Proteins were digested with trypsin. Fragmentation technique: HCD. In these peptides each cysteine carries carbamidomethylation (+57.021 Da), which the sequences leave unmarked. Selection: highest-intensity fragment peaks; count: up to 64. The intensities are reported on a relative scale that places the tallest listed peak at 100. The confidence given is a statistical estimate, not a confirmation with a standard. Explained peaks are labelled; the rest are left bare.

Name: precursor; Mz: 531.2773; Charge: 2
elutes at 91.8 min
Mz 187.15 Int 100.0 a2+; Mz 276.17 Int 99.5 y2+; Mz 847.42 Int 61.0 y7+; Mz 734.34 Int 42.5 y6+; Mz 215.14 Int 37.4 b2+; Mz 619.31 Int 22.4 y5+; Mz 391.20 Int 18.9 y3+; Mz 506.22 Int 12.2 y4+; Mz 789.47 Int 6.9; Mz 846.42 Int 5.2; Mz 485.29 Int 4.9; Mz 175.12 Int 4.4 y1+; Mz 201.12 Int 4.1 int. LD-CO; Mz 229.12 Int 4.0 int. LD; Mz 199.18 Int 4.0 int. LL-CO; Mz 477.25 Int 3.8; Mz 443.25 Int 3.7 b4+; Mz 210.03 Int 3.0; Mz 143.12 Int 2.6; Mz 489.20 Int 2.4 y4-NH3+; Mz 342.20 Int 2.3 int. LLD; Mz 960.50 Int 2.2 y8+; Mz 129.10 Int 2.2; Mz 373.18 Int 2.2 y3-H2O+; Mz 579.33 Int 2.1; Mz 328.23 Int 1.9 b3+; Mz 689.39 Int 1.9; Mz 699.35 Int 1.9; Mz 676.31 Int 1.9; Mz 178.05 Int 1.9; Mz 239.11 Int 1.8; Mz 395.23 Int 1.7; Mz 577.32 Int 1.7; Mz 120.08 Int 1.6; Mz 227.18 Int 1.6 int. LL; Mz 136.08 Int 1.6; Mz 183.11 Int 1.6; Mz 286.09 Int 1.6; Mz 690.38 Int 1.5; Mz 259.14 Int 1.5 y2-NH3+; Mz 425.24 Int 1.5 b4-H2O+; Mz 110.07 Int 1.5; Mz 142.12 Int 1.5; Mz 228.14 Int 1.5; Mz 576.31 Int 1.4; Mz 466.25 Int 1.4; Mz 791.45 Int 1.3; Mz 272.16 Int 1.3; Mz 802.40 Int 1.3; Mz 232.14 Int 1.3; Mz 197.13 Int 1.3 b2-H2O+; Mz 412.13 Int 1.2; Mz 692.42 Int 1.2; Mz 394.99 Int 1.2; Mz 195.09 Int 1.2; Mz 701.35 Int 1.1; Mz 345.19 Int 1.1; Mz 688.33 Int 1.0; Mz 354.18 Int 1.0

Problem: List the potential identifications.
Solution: TLLDIDN[+0.9840]TR [99%]

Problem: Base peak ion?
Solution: The identity of the m/z 187.15 peak is a2+: the first 2 residues (TL), charge 1+, minus CO.

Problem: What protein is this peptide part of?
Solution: Keratin, type I cytoskeletal 9 (KRT9, P35527), residues 225 to 233.